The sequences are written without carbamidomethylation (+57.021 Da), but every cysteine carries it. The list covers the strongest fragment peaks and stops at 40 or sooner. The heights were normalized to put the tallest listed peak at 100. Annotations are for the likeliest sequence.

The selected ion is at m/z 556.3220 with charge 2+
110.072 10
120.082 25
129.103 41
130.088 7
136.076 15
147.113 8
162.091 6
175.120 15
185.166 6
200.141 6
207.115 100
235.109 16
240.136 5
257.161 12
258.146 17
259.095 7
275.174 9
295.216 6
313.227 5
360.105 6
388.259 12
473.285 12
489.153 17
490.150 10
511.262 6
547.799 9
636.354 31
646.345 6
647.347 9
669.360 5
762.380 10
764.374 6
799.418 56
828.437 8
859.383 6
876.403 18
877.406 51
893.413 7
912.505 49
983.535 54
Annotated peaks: 136.076 [imm Y] | 175.120 [y1] | 200.141 [b2] | 295.216 [b3-H2O] | 313.227 [b3] | 473.285 [y4] | 511.262 [internal AIYY] | 547.799 [prec-NH3²⁺] | 636.354 [y5] | 799.418 [y6] | 912.505 [y7] | 983.535 [y8]
Suggested sequence: KAIYYAINR
Probability: 99%
PTMs: none
Molecular formula: C52H82N14O13
Cleavages seen: 6 of 8
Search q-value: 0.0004

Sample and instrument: Protease for the digest: trypsin. Data were collected with HCD fragmentation on Orbitrap Fusion Lumos.